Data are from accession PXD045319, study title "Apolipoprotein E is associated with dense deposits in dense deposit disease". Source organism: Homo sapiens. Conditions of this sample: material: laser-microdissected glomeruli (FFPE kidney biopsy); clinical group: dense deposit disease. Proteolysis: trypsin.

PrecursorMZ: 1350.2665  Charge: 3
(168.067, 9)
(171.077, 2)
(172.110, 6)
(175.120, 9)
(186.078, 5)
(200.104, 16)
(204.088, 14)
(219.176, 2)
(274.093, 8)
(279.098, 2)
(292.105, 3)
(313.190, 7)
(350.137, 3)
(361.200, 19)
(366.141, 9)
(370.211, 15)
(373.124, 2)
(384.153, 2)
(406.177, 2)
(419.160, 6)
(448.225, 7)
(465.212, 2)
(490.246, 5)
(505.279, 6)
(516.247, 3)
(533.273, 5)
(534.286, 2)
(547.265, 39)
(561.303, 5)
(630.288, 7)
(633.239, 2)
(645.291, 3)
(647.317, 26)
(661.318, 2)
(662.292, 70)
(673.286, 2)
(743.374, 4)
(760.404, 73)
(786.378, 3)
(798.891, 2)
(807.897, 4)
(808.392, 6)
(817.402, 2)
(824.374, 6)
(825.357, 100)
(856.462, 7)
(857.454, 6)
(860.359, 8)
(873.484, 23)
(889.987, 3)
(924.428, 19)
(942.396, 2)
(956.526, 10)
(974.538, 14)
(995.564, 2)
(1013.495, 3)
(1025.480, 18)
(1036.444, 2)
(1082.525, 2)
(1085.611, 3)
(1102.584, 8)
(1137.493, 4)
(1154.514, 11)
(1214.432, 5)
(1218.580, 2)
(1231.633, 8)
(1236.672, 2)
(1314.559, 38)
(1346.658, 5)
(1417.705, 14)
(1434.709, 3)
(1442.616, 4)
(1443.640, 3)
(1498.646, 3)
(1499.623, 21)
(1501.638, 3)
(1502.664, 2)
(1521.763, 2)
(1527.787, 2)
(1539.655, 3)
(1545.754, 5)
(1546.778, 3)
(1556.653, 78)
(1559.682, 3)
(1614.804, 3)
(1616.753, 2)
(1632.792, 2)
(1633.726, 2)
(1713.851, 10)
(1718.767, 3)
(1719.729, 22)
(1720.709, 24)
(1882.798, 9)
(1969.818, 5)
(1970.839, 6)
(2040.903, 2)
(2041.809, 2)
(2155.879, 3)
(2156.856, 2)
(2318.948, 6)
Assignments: 175.120 y(1) +R, 361.200 y(2) +W, 490.246 y(3) +E, 547.265 y(4) +G, 661.318 y(5) +N, 824.374 y(6) +Y, 1498.646 y(12), 200.104 b(2) +[Carbamidomethyl]-AA, 313.190 b(3) +L, 370.211 b(4) +G, 533.273 b(5) +Y, 647.317 b(6) +N, 760.404 b(7) +I, 873.484 b(8) +L, 974.538 b(9) +T, 1102.584 b(10) +Q, 1231.633 b(11) +E, 1346.658 b(12) +D, 1417.705 b(13) +A, 1545.754 b(14) +Q, 1632.792 b(15) +S, 630.288 b(6)-NH3, 743.374 b(7)-NH3, 856.462 b(8)-NH3, 956.526 b(9)-H2O, 1614.804 b(15)-H2O, 1713.851 b(16)-H2O, 172.110 a(2), 505.279 a(5), 350.137 int(YDA), 406.177 int(YGGQ)
Call: [Carbamidomethyl]-AALGYNILTQEDAQSVYDASYYGGQC[Carbamidomethyl]ETVYNGEWR
Assignment confidence: 75%
Alternatives: none of these [25%]
Precursor neutral mass: 4047.778 Da